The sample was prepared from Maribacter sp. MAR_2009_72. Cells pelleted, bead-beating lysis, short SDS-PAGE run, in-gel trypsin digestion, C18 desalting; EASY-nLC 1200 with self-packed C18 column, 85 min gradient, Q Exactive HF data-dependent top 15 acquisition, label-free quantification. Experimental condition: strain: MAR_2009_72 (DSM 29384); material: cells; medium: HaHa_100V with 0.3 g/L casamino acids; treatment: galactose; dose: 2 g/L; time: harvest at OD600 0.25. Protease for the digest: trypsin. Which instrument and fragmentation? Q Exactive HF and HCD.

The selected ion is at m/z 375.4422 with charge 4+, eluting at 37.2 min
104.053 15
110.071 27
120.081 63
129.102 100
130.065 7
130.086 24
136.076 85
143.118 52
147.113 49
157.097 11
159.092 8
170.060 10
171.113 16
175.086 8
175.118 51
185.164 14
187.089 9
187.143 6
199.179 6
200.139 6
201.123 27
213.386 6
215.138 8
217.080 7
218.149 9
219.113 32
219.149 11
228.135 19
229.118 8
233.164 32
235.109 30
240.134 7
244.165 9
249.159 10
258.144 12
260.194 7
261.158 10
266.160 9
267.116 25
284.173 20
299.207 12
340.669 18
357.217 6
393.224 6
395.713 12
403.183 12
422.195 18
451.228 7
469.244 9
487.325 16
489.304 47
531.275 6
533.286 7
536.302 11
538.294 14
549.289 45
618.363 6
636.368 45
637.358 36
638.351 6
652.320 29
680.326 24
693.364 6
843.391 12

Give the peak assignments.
{"y1 +K": 147.113, "y2 +H": 284.173, "y5 +GAH": 549.289, "y6 +M": 680.326, "y6^2": 340.669, "y7 +Y": 843.391, "y7^2": 422.195, "b2 +GL": 171.113, "b3 +G": 228.135, "y1-H2O": 129.102, "y1-NH3": 130.086, "y2-H2O": 266.160, "b7-H2O": 638.351, "a2": 143.118, "a3": 200.139, "internal GVT-H2O": 240.134, "internal GVT": 258.144, "internal GAHH": 403.183, "Imm-M": 104.053, "Imm-H": 110.071, "Imm-Y": 136.076}

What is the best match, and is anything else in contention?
{"GLGVTDIYMGAHHK": "99%"}

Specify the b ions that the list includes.
b2 and b3.

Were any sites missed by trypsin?
No missed sites.

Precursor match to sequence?
From the calculated m/z, 375.4422, an error of -0.1 ppm follows.